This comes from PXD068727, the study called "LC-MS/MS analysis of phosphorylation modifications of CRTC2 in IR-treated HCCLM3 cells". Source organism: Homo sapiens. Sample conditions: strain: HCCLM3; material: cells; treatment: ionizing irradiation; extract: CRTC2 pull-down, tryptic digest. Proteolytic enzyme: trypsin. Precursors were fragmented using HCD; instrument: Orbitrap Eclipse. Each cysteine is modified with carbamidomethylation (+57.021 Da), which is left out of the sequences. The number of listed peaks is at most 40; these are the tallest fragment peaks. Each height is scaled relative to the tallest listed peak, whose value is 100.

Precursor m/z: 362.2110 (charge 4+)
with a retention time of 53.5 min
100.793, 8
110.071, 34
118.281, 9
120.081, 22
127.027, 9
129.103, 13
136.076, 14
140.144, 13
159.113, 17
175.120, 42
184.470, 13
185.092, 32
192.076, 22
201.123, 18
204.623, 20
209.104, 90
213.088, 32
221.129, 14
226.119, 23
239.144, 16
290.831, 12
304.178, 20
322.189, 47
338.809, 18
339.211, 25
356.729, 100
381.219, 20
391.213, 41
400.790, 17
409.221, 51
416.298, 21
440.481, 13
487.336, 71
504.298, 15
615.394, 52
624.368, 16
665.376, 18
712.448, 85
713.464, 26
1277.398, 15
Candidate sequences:
1. AHLSLPDPQALKR | 99%
Modified residues: none
Chemical formula: C64H108N20O18
Precursor mass error: -0.1 ppm
Explained intensity: 68%
Bond coverage: 8 of 12
Precursor neutral mass: 1444.815 Da
Residues whose order the peaks leave open: A1-H2, L5-D7, L11-K12
What each peak is:
y1: 175.12
y3: 416.30
y4: 487.34
y5: 615.39
y6: 712.45
y6²⁺: 356.73
b2: 209.10
b3: 322.19
b4: 409.22
b3-H2O: 304.18
b4-H2O: 391.21
b5-H2O: 504.30
internal PD-CO: 185.09
internal LS: 201.12
internal PD: 213.09
internal PQ: 226.12
H immonium: 110.07